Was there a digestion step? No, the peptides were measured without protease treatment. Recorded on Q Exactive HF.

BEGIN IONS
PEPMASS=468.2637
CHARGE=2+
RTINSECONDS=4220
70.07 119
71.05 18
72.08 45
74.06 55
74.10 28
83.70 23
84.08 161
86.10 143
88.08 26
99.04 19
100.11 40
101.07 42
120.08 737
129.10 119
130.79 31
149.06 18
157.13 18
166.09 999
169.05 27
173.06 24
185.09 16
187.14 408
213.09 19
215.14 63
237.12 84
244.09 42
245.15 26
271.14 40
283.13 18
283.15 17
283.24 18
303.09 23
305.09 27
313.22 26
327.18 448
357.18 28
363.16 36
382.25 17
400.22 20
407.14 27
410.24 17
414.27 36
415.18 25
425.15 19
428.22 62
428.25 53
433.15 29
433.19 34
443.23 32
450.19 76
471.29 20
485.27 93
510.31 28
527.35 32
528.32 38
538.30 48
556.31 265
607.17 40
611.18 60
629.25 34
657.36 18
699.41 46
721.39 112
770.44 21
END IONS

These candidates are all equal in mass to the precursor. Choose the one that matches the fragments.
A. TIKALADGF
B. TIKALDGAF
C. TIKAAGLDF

The answer is B. Matched b and y fragment ions: 6 for A, 8 for B and 5 for C.

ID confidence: 0.98
Peaks accounted for: 166.09 -> y1, 120.08 -> imm F, 187.14 -> a2, 84.08 -> imm K-NH3, 86.10 -> imm L/I, 721.39 -> y7, 237.12 -> y2, 215.14 -> b2, 74.06 -> a1, 428.25 -> int. KALD, 699.41 -> b7, 244.09 -> int. DGA, 414.27 -> b4, 527.35 -> b5, 357.18 -> int. ALDG, 313.22 -> int. IKA, 173.06 -> int. DG, 770.44 -> b8